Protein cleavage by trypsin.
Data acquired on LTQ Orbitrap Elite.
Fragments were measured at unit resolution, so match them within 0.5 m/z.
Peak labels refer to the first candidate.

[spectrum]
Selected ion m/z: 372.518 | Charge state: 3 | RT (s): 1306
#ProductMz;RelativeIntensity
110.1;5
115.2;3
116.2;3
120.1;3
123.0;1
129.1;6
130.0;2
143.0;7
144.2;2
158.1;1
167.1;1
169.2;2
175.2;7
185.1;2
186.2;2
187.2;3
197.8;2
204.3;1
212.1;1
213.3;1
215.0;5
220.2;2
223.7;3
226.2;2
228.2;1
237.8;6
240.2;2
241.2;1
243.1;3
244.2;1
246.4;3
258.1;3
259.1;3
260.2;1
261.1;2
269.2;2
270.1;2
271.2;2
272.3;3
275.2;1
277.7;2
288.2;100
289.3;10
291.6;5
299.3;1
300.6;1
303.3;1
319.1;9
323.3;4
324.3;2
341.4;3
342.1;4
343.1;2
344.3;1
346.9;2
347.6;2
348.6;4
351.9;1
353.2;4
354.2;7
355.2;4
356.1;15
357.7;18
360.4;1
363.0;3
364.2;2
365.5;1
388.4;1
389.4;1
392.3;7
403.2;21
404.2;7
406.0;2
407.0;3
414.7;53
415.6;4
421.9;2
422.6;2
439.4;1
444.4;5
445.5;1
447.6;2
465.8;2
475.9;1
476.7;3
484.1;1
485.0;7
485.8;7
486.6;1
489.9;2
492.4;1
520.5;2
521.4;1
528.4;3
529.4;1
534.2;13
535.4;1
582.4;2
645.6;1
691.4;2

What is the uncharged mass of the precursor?
With 1.00728 as the proton mass, (m/z − 1.00728) × 3 = 1114.532 Da.

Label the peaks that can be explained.
y2 (288.2), b7^2+ (414.7)

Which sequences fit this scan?
DLEGSYYLR (95%)

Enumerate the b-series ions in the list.
b7.

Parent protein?
Dimethylglycine dehydrogenase, mitochondrial (Dmgdh, Q9DBT9), residues 286 to 294.

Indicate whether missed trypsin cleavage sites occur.
It has none.